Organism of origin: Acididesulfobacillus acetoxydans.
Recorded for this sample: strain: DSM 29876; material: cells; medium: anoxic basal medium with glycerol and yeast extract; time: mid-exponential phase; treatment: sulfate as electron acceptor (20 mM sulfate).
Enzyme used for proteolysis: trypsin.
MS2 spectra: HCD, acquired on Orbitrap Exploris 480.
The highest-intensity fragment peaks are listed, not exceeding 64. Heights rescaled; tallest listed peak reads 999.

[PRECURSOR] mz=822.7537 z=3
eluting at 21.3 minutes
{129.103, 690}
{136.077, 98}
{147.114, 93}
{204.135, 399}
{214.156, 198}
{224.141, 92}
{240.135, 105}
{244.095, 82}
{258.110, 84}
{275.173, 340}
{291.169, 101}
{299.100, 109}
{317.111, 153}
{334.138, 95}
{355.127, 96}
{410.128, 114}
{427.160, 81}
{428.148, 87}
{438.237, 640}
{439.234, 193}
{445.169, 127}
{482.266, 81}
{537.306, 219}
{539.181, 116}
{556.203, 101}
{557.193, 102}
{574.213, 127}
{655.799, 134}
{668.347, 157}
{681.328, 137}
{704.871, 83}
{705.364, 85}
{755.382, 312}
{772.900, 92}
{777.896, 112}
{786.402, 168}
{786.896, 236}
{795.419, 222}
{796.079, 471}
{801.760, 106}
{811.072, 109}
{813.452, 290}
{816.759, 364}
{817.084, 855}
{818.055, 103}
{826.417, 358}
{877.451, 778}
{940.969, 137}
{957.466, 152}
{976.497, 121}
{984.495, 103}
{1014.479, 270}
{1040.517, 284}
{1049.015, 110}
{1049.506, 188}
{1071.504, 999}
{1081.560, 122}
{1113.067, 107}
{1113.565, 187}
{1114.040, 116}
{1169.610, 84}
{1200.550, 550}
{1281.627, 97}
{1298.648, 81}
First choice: QLKESPWASAAEKYPVGSM[Oxidation]VSGK (prob. 0.99)
Modifications: oxidation on M19
Molecular formula: C109H172N28O35S
Mass error: +5.4 ppm
Explained intensity: 50%
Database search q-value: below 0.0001
Protein match: 4-hydroxy-3-methylbut-2-enyl diphosphate reductase (ispH, A0A8S0WGN4)
Organism: Acididesulfobacillus acetoxydans
Precursor neutral mass: 2465.239 Da
Residues whose order the peaks leave open: Q1-L2, P6-A11, P15-V16, G17-V20
Fragment annotation: y1-H2O (129.103), Imm-Y (136.077), y1 (147.114), y2 (204.135), a2 (214.156), b2-H2O (224.141), y3 (291.169), y9(2+) (439.234), b4-NH3 (482.266), y7 (681.328), b13-H2O(2+) (704.871), b13-NH3(2+) (705.364), y15-NH3(2+) (755.382), b14-H2O(2+) (786.402), b14-NH3(2+) (786.896), b14(2+) (795.419), y9-CH4SO (813.452), parent-H2O(3+) (816.759), parent-NH3(3+) (817.084), y9 (877.451), y18(2+) (940.969), y19(2+) (984.495), y10 (1040.517), y20(2+) (1049.015), b10-NH3 (1081.560), y21(2+) (1113.067), y21(2+) iso1 (1113.565), b11 (1169.610), b12-NH3 (1281.627), b12 (1298.648)
Apparently also in the isolation window: GGSDQEGGMASMVYAGK/2 at m/z 822.86, with y3 (275.173), b4 (317.111), y4 (438.237), b5 (445.169), y5 (537.306), b6 (574.213), y6 (668.347), y8 (826.417), y9 (957.466), y10 (1014.479), y11 (1071.504), y12 (1200.550)